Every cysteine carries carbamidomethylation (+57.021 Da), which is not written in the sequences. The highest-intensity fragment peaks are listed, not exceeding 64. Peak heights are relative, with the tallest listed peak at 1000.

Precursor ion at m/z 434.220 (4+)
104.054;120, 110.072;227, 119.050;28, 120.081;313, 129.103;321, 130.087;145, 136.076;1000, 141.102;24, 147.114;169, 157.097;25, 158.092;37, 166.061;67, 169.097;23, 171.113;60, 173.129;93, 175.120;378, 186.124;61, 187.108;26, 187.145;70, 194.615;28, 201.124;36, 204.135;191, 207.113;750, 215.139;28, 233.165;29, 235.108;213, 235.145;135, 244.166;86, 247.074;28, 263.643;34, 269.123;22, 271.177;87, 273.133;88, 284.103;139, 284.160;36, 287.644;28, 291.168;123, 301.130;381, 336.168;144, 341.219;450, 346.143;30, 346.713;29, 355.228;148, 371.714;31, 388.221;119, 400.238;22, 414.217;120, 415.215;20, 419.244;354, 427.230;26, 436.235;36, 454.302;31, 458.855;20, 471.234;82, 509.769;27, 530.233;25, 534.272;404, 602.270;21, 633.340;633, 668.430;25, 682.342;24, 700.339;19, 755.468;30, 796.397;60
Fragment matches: 147.114 is y1; 204.135 is y2; 291.168 is y3; 388.221 is y4; 194.615 is y4 2+; 371.714 is y7 2+; 436.235 is y8 2+; 509.769 is y9 2+; 301.130 is b2; 414.217 is b3; 471.234 is b4; 602.270 is b5; 129.103 is y1-H2O; 130.087 is y1-NH3; 186.124 is y2-H2O; 187.108 is y2-NH3; 427.230 is y8-H2O 2+; 273.133 is a2; 104.054 is imm(M); 110.072 is imm(H); 120.081 is imm(F); 136.076 is imm(Y)
Interpretation: YHLGMNFERPTPSGK (0.90)
Modified residues: none
Monoisotopic mass: 1732.8355 Da
Explained intensity: 43%
Backbone bonds with an ion: 11 of 14
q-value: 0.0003
Observed mass: 1732.851 Da
Order taken from the database: Y1-H2, R9-T11

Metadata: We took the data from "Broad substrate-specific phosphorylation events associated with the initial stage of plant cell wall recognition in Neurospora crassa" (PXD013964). The analysed material came from Neurospora crassa. The sample: strain: FGSC 2489; genotype: wild type; medium: Vogel's salts, pre-grown on 2% sucrose; treatment: cellobiose; dose: 0.5%; time: 2 minute. Cleavage enzyme: trypsin. Source instrument: Q Exactive.